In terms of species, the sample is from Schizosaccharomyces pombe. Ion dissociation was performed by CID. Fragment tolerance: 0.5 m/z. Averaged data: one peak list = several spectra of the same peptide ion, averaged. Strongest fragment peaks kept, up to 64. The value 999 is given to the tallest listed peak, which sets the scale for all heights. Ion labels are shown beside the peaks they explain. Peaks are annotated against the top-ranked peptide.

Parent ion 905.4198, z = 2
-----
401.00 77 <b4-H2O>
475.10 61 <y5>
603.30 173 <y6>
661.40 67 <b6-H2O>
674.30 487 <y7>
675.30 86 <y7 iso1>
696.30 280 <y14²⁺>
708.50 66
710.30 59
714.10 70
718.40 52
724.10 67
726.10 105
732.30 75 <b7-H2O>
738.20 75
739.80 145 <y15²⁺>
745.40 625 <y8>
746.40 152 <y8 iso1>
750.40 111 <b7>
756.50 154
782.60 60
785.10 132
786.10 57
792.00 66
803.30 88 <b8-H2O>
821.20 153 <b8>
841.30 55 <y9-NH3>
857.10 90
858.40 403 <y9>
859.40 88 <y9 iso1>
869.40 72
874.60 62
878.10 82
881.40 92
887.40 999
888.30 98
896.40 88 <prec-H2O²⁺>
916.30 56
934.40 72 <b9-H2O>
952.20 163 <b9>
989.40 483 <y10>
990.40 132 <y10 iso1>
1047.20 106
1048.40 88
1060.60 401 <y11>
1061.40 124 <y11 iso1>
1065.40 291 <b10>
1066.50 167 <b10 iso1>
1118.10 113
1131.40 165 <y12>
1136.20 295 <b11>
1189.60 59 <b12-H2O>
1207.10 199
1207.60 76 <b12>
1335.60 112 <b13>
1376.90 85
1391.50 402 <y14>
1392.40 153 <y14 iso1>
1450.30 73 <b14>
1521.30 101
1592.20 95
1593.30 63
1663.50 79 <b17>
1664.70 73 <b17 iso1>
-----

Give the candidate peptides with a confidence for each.
1. DESSPYAAMLAAQDAAAK [firm, 99%]

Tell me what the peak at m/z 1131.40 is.
mz=1131.40; ion=y12; description=the last 12 residues (AAMLAAQDAAAK), charge 1+

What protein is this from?
Small ribosomal subunit protein uS11A (rps1401, P0CT56), residues 55 to 72; number of other genes with the same peptide: 1.

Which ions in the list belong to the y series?
y5, y6, y7, y8, y9, y10, y11, y12, y14 and y15.

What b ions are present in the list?
b7, b8, b9, b10, b11, b12, b13, b14 and b17.